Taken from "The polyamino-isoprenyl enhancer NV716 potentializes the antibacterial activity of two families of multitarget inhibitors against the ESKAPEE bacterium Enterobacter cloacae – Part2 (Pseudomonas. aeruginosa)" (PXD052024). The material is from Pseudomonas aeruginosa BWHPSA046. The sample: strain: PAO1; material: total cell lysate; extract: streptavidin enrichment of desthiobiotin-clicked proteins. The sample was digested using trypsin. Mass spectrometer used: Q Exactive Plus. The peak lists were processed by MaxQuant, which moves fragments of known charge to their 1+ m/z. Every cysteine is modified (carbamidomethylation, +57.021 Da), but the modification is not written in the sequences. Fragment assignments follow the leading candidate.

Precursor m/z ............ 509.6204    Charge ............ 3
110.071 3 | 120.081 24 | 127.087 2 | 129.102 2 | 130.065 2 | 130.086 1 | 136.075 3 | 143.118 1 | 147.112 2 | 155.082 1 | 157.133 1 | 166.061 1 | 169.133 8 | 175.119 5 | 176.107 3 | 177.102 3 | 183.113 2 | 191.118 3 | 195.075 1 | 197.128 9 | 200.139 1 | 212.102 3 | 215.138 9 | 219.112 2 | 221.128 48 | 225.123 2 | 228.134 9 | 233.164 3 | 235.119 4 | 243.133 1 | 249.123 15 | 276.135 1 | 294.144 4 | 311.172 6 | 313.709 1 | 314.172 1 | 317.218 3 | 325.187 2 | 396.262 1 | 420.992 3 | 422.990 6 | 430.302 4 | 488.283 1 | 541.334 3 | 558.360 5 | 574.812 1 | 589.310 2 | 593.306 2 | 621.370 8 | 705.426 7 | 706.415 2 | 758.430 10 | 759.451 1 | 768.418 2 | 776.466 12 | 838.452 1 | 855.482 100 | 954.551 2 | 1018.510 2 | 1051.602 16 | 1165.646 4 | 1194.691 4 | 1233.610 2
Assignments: 175.119 -> y1, 621.370 -> y5, 758.430 -> y6, 855.482 -> y7, 954.551 -> y8, 1051.602 -> y9, 1165.646 -> y10, 249.123 -> b2, 838.452 -> y7-NH3, 574.812 -> y10-NH3^2+, 221.128 -> a2, 169.133 -> internal PV-CO, 197.128 -> internal PV, 200.139 -> internal IN-CO, 212.102 -> internal NP, 228.134 -> internal IN, 235.119 -> internal PH, 311.172 -> internal NPV, 325.187 -> internal INP, 110.071 -> Imm-H, 120.081 -> Imm-F
Ranked matches:
1. TFINPVPHLSFVR: confident, 99%
Mods: none; Molecular formula: C73H111N19O17; Theoretical neutral mass: 1525.8405 Da; Error: -0.8 ppm; Intensity explained: 71%; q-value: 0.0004; From protein: Probable malate:quinone oxidoreductase 2 (mqo2, Q9HVF1); Protein positions: 110-122